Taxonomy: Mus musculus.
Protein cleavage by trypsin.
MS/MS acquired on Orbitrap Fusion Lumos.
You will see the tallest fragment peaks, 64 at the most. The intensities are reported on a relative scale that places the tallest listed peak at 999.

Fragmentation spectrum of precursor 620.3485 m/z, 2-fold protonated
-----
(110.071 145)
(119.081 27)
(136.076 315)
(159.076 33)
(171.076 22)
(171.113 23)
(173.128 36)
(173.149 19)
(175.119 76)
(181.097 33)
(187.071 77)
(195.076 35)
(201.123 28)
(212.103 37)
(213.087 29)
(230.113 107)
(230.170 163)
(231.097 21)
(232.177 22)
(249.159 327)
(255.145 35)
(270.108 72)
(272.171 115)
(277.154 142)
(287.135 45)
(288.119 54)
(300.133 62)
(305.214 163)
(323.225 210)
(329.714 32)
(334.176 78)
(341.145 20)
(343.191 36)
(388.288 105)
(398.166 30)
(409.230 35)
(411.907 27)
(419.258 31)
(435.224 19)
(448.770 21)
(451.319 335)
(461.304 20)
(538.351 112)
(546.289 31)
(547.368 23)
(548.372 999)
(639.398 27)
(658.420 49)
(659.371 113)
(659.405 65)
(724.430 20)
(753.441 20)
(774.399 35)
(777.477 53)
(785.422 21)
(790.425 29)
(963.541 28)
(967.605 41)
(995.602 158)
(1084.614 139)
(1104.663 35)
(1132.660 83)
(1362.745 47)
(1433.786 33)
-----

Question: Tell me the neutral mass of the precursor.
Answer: 1238.682 Da = 2 × (m/z − 1.00728).

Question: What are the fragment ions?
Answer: 451.319 -> y1 +K(tmtpro), 548.372 -> y2 +P, 777.477 -> y4 +TQ, 963.541 -> y6 +GE, 277.154 -> b2 +YL, 334.176 -> b3 +G, 658.420 -> y3-H2O, 659.405 -> y3-NH3, 249.159 -> a2, 159.076 -> internal-GE-CO, 171.113 -> internal-LG, 187.071 -> internal-GE, 212.103 -> internal-TQ-H2O, 213.087 -> internal-ET-H2O, 230.113 -> internal-TQ, 231.097 -> internal-ET, 270.108 -> internal-GET-H2O, 288.119 -> internal-GET, 136.076 -> imm. Y, 305.214 -> intact tag

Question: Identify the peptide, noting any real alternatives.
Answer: {"YLGETQPK(tmtpro)": "98%"}

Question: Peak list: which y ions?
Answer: y1, y2, y4 and y6.

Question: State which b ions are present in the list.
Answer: b2 and b3.

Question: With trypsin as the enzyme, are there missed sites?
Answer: None present.